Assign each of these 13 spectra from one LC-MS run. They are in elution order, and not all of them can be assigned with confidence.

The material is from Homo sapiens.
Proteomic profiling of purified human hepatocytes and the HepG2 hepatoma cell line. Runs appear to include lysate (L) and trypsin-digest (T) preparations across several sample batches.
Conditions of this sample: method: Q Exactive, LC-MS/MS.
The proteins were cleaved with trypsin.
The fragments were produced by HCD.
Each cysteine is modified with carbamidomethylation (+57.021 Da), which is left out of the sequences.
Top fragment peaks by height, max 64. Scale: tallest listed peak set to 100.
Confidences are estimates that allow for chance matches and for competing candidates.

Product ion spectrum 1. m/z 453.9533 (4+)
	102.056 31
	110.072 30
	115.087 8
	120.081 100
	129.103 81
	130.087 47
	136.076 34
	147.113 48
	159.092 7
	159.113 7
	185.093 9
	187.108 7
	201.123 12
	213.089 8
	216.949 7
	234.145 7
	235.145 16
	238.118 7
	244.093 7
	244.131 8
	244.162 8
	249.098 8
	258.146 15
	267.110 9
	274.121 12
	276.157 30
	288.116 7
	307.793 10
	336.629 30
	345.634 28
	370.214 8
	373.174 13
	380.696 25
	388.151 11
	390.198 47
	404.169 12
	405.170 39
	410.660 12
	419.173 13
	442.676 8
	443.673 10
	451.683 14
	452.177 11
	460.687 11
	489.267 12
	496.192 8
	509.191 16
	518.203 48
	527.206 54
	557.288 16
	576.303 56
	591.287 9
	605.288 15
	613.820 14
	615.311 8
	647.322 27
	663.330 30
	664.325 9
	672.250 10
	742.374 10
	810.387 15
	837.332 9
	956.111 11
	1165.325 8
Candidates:
* EHHN[+0.9840]GNFTDPSSVNEK (70%)
* EHHNGN[+0.9840]FTDPSSVNEK (30%)
Species: Homo sapiens
Matched peaks (first sequence):
102.056	a1
110.072	imm H
120.081	imm F
129.103	y1-H2O
130.087	y1-NH3
147.113	y1
159.113	int SV-CO
185.093	int PS
187.108	int SV
213.089	int DP
244.093	int NE
249.098	b2-H2O
258.146	y2-H2O
267.110	b2
276.157	y2
336.629	b6-H2O++
345.634	b6++
373.174	y3-NH3
380.696	y7++
390.198	y3
404.169	b3
410.660	b7-NH3++
419.173	b7++
460.687	b8-H2O++
489.267	y4
518.203	b9-H2O++
527.206	b9++
576.303	y5
663.330	y6
672.250	b6-H2O
742.374	y7-H2O
837.332	b7

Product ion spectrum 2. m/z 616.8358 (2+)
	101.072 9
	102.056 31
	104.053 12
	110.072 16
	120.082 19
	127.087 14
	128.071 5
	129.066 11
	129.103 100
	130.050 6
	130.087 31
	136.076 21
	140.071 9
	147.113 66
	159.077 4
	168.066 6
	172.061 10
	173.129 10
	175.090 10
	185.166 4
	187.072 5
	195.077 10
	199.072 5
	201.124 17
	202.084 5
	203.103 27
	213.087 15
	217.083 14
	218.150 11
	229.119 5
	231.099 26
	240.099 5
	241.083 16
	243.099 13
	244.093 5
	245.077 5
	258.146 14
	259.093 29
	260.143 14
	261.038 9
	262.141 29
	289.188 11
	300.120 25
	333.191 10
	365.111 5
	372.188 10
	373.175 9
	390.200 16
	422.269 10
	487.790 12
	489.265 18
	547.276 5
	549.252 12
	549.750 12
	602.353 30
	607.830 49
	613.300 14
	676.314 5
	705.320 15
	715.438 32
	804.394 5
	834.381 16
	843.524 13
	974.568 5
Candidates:
* EEMKILVQDK (99%)
Matched intensity: 58%
Species: Homo sapiens
Matched peaks:
101.072	imm Q
102.056	a1
104.053	imm M
129.103	y1-H2O
130.087	y1-NH3
147.113	y1
231.099	a2
241.083	b2-H2O
244.093	int QD
259.093	b2
260.143	int MK
262.141	y2
372.188	y3-H2O
373.175	y3-NH3
390.200	y3
422.269	y7++
487.790	y8++
489.265	y4
602.353	y5
607.830	p-H2O++
613.300	b5-H2O
715.438	y6
843.524	y7
974.568	y8

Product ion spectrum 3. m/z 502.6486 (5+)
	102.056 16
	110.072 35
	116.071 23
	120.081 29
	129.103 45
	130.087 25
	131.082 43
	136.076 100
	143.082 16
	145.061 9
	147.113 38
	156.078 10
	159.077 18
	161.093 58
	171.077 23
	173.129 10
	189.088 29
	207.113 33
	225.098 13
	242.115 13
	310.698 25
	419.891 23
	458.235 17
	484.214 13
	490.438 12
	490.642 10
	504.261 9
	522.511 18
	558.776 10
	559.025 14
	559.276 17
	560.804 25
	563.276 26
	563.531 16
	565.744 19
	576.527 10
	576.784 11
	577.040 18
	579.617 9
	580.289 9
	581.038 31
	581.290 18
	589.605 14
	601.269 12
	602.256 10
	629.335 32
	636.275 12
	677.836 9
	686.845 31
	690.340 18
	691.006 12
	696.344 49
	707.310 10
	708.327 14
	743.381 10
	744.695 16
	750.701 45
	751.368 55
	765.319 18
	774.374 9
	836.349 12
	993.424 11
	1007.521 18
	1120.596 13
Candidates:
* TSAYSRNDELN[+0.9840]HLEEEGRFLK (95%)
Matched intensity: 57%
Species: Homo sapiens
Matched peaks:
102.056	imm E
110.072	imm H
120.081	imm F
129.103	y1-H2O
130.087	y1-NH3
131.082	int SA-CO
136.076	imm Y
147.113	y1
159.077	int SA
161.093	a2
171.077	b2-H2O
189.088	b2
242.115	b3-H2O
310.698	y5++
419.891	y10+++
458.235	y11+++
504.261	y8++
560.804	y9++
629.335	y10++
677.836	y11-H2O++
686.845	y11++
696.344	y17+++
743.381	y12++
750.701	y18+++
774.374	y19+++
1007.521	y8
1120.596	y9

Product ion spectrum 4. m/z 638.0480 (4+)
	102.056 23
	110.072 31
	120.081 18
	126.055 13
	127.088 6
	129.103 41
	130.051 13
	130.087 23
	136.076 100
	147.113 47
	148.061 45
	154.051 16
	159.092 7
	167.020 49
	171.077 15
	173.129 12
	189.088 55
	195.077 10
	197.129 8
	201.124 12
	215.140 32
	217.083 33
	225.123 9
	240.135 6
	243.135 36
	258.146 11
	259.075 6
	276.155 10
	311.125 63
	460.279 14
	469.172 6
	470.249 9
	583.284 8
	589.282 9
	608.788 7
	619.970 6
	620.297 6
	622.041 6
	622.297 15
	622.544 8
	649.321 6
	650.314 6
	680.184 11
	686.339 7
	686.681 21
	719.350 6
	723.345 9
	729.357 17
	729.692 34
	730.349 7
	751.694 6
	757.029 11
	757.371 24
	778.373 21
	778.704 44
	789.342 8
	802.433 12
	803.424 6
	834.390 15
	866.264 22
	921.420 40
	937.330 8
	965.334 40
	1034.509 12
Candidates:
* SEM[+15.9949]ESLQRQFDQDHNLDLAEK (90%)
Matched intensity: 37%
Species: Homo sapiens
Matched peaks:
102.056	imm E
110.072	imm H
120.081	imm F
129.103	y1-H2O
130.087	y1-NH3
147.113	y1
189.088	a2
217.083	b2
258.146	y2-H2O
276.155	y2
460.279	y4
470.249	y8++
583.284	y10-NH3++
686.339	y17+++
729.357	y18+++
729.692	y18+++ 13C
778.373	y19+++
778.704	y19+++ 13C
802.433	y7

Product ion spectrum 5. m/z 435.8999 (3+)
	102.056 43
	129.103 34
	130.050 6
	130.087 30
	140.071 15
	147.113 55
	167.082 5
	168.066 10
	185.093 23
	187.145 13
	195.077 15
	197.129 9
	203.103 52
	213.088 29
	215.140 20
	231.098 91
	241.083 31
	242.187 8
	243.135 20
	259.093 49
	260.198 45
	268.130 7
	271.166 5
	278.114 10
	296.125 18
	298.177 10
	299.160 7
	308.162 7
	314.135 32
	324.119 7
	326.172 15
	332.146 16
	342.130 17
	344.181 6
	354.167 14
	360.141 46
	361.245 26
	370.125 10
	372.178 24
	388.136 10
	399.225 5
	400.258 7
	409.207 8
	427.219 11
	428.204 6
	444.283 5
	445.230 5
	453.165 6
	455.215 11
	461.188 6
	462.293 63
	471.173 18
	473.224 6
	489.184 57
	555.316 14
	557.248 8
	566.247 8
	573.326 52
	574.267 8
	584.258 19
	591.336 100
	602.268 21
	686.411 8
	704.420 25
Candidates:
* TEEELLETTLK (99%)
Matched intensity: 80%
Species: Homo sapiens
Matched peaks:
102.056	imm E
129.103	y1-H2O
130.087	y1-NH3
147.113	y1
187.145	int TL-CO
197.129	int TL-H2O
203.103	a2
213.088	b2-H2O
215.140	int TL
231.098	b2
241.083	int EE-H2O
242.187	y2-H2O
243.135	int EL
259.093	int EE
260.198	y2
326.172	int LET-H2O
332.146	a3
342.130	b3-H2O
344.181	int LET
354.167	int EEL-H2O
360.141	b3
361.245	y3
370.125	int EEE-H2O
372.178	int EEL
388.136	int EEE
444.283	y4-H2O
445.230	int LETT
461.188	a4
462.293	y4
471.173	b4-H2O
489.184	b4
573.326	y5-H2O
584.258	b5-H2O
591.336	y5
602.268	b5
686.411	y6-H2O
704.420	y6

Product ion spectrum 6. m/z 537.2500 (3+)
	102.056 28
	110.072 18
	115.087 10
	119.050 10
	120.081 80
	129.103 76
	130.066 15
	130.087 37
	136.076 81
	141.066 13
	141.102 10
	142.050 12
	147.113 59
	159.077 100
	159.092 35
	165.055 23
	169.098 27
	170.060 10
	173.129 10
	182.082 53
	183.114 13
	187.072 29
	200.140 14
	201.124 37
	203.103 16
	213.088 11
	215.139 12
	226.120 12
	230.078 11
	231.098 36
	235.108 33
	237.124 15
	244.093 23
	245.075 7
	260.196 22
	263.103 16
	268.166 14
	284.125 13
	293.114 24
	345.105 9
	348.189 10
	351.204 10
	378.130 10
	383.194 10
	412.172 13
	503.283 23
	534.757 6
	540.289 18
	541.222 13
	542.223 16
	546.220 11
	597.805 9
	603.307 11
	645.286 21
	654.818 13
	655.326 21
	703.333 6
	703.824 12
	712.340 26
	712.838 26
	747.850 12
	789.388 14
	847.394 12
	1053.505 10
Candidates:
* N[+0.9840]ADNDWFRLESNK (99%)
Matched intensity: 42%
Species: Homo sapiens
Matched peaks:
102.056	imm E
120.081	imm F
129.103	y1-H2O
130.087	y1-NH3
147.113	y1
159.077	a2
159.092	imm W
187.072	b2
345.105	int DND
348.189	y3
540.289	y8++
597.805	y9++
654.818	y10++
703.333	y11-H2O++
703.824	y11-NH3++
712.340	y11++
712.838	y11++ 13C
747.850	y12++

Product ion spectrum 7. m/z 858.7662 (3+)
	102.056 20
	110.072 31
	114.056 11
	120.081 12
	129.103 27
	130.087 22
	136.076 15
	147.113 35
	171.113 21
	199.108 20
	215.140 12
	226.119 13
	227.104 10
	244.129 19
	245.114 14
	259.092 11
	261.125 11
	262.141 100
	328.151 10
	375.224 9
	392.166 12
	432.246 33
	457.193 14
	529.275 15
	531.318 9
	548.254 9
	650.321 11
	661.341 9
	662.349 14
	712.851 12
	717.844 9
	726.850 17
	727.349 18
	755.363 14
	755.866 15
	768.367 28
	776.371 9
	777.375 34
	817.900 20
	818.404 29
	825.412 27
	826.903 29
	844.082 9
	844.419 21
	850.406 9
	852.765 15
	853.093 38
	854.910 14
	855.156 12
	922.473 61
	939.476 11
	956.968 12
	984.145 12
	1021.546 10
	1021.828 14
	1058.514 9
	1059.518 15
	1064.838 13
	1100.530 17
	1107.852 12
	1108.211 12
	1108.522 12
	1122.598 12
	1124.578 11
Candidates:
* TPEELQAERNFHTVPYMVGIN[+0.9840]K (99%)
Matched intensity: 74%
Species: Homo sapiens
Matched peaks:
102.056	imm E
110.072	imm H
120.081	imm F
129.103	y1-H2O
130.087	y1-NH3
136.076	imm Y
147.113	y1
171.113	a2
199.108	b2
227.104	int PE
244.129	y2-H2O
245.114	y2-NH3
259.092	int EE
261.125	int PY
262.141	y2
328.151	b3
375.224	y3
392.166	int PYM
432.246	y4
457.193	b4
531.318	y5
548.254	int PYMVG
661.341	int PYMVGI
662.349	y6
717.844	b12-H2O++
726.850	b12++
727.349	b12++ 13C
768.367	b13-H2O++
777.375	b13++
817.900	b14-H2O++
818.404	b14-NH3++
825.412	y7
826.903	b14++
852.765	p-H2O+++
853.093	p-NH3+++
922.473	y8
956.968	b16++
1021.546	y9
1100.530	b19++
1122.598	y10

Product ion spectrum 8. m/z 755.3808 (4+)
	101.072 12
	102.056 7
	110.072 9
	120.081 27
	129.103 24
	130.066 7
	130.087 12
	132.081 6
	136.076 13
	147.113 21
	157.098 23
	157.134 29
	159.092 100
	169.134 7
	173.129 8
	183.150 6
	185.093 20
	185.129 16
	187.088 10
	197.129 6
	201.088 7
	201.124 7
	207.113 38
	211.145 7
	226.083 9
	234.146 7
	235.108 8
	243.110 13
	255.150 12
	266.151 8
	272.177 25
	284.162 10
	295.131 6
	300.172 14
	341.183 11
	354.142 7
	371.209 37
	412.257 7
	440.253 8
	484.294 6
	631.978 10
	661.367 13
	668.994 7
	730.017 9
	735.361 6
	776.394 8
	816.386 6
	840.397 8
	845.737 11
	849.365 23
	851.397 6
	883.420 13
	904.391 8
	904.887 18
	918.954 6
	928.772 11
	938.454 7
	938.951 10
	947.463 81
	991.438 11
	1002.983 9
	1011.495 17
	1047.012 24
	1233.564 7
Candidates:
* ALWLAENQAQPMLRFQTEDDARTGEK (90%)
Matched intensity: 58%
Species: Homo sapiens
Matched peaks:
101.072	imm Q
102.056	imm E
120.081	imm F
129.103	y1-H2O
130.087	y1-NH3
147.113	y1
157.134	a2
159.092	imm W
185.129	b2
201.088	int AE
243.110	int NQ
272.177	int LW-CO
300.172	int LW
371.209	b3
484.294	b4
631.978	y16+++
661.367	y6
776.394	y7
845.737	y22+++
938.454	y16-H2O++
938.951	y16-NH3++
947.463	y16++
1002.983	y17-NH3++
1011.495	y17++
1047.012	y18++

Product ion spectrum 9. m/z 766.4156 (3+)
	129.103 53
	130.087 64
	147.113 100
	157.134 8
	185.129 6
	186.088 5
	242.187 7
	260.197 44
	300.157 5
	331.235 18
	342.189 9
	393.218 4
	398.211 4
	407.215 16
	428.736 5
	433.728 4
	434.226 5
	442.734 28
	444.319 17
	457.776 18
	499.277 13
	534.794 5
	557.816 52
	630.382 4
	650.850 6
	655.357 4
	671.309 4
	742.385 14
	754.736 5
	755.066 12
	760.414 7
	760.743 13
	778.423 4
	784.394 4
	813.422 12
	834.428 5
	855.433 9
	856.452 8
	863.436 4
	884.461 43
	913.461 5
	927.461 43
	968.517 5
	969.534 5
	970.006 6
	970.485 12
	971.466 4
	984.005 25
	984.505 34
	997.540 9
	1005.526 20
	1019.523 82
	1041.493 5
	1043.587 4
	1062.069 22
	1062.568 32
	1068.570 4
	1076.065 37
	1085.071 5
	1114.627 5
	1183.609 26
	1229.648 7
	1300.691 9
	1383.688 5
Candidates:
* GQRASLEAAIADAEQRGELAIK (99%)
Matched intensity: 83%
Species: Homo sapiens
Matched peaks:
129.103	y1-H2O
130.087	y1-NH3
147.113	y1
157.134	int AI-CO
185.129	int AI
186.088	b2
242.187	y2-H2O
260.197	y2
300.157	int IAD
331.235	y3
342.189	b3
398.211	b8-H2O++
407.215	b8++
433.728	b9-H2O++
434.226	b9-H2O++ 13C
442.734	b9++
444.319	y4
457.776	y8++
499.277	b10++
534.794	b11++
557.816	y10++
630.382	y6
650.850	y12++
742.385	b7
760.414	p-H2O+++
760.743	p-NH3+++
778.423	y15++
813.422	b8
834.428	b16++
884.461	b9
927.461	b18++
970.006	y19-NH3++
984.005	b19++
984.505	b19++ 13C
997.540	b10
1019.523	b20++
1043.587	y9
1076.065	b21++
1114.627	y10
1183.609	b12
1229.648	y11
1300.691	y12
1383.688	b14

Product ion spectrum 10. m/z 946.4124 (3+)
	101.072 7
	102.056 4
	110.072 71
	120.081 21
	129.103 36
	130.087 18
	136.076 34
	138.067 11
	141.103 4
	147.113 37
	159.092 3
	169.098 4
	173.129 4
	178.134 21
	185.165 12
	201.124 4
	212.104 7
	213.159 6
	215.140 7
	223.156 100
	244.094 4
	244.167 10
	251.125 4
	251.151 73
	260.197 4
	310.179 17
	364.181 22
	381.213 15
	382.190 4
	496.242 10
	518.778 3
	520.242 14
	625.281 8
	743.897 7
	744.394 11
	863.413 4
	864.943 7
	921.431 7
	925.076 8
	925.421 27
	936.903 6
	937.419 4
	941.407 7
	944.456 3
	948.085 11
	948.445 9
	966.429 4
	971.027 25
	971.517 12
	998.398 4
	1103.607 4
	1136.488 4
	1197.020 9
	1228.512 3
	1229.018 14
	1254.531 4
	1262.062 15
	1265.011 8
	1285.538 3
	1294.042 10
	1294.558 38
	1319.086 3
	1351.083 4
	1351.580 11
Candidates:
* HIMGQNVADYMRYLM[+15.9949]EEDEDAYK (75%)
* HIMGQNVADYM[+15.9949]RYLMEEDEDAYK (15%)
Species: Homo sapiens
Matched peaks (first sequence):
101.072	imm Q
102.056	imm E
110.072	imm H
129.103	y1-H2O
130.087	y1-NH3
136.076	imm Y
147.113	y1
223.156	a2
251.151	b2
310.179	y2
364.181	b3-H2O
381.213	y3
382.190	b3
496.242	y4
625.281	y5
925.076	p-CH4SO+++
948.445	b9-H2O
998.398	y8
1228.512	y20++
1229.018	b20++
1285.538	y21-NH3++
1294.042	y21++

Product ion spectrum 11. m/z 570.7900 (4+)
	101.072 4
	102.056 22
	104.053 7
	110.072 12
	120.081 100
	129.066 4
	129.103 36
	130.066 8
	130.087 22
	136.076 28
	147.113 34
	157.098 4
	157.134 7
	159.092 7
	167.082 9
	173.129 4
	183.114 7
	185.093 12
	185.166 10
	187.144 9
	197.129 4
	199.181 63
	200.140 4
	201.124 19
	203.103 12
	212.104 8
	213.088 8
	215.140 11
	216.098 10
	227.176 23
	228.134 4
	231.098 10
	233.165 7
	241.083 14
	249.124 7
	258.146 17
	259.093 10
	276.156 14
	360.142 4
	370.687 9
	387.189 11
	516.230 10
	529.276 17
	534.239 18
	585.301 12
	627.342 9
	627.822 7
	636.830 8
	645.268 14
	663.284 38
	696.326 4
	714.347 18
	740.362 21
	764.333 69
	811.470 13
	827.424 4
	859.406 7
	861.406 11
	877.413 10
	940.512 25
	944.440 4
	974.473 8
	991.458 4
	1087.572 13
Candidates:
* LLEDRIAEFTTNLTEEEEK (99%)
Matched intensity: 73%
Species: Homo sapiens
Matched peaks:
102.056	imm E
120.081	imm F
129.103	y1-H2O
130.066	y2-NH3++
130.087	y1-NH3
147.113	y1
187.144	int LT-CO
197.129	int LT-H2O
199.181	a2
200.140	int NL-CO
203.103	y3++
213.088	int TE-H2O
215.140	int LT
216.098	int TN
227.176	b2
228.134	int NL
231.098	int TE
241.083	int EE-H2O
249.124	int FT
258.146	y2-H2O
259.093	int EE
276.156	y2
360.142	int TEE
387.189	y3-H2O
516.230	y4-H2O
534.239	y4
627.342	b5
636.830	b11-NH3++
645.268	y5-H2O
663.284	y5
764.333	y6
811.470	b7
859.406	y7-H2O
877.413	y7
940.512	b8
991.458	y8
1087.572	b9

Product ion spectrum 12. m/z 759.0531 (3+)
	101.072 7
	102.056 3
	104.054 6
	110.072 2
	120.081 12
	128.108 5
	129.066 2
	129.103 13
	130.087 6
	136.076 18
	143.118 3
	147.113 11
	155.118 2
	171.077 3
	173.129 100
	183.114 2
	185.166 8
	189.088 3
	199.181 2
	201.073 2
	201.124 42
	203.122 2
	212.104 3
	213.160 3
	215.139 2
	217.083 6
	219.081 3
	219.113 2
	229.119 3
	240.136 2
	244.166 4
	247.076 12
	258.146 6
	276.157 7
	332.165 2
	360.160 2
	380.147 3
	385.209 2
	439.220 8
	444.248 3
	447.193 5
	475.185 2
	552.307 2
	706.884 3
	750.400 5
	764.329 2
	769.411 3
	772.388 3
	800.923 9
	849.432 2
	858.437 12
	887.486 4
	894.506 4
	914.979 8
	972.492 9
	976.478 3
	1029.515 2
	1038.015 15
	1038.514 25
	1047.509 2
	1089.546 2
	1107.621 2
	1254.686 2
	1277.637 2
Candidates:
* TVMDIDTSGTFNVSRVLYEK (99%)
Matched intensity: 84%
Species: Homo sapiens
Matched peaks:
102.056	imm E
104.054	imm M
120.081	imm F
129.103	y1-H2O
130.087	y1-NH3
136.076	imm Y
147.113	y1
171.077	int TS-H2O
173.129	a2
183.114	b2-H2O
185.166	int VL-CO
189.088	int TS
201.124	b2
213.160	int VL
217.083	int DT
219.081	int MD-CO
229.119	int DI
247.076	int MD
258.146	y2-H2O
276.157	y2
332.165	b3
360.160	int MDI
439.220	y3
447.193	b4
475.185	int MDID
552.307	y4
706.884	y12++
750.400	y13++
800.923	y14++
849.432	y15-H2O++
858.437	y15++
894.506	y7
914.979	y16++
972.492	y17++
1038.015	y18++
1038.514	y18++ 13C
1107.621	y9
1254.686	y10

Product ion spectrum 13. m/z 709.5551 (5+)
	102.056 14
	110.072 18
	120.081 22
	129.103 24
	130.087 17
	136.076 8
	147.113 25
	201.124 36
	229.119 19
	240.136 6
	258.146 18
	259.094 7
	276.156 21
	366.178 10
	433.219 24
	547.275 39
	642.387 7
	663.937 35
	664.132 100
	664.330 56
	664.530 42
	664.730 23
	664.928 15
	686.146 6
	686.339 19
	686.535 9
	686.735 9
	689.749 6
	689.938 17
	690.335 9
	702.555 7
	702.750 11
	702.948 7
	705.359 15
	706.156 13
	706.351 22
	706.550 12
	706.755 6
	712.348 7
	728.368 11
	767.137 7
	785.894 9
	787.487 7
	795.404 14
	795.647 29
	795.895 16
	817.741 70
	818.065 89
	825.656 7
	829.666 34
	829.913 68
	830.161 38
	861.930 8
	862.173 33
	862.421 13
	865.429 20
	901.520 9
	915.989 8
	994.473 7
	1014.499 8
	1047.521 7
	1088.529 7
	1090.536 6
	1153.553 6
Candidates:
* VEHNQRTLDPNSPRDFIDSFLIRMQEEEK (90%)
Matched intensity: 31%
Matched peaks:
102.056	imm E
110.072	imm H
120.081	imm F
129.103	y1-H2O
130.087	y1-NH3
147.113	y1
201.124	a2
229.119	b2
258.146	y2-H2O
276.156	y2
366.178	b3
433.219	b7++
547.275	b9++
705.359	y11++
712.348	b18+++
817.741	y20+++
865.429	b7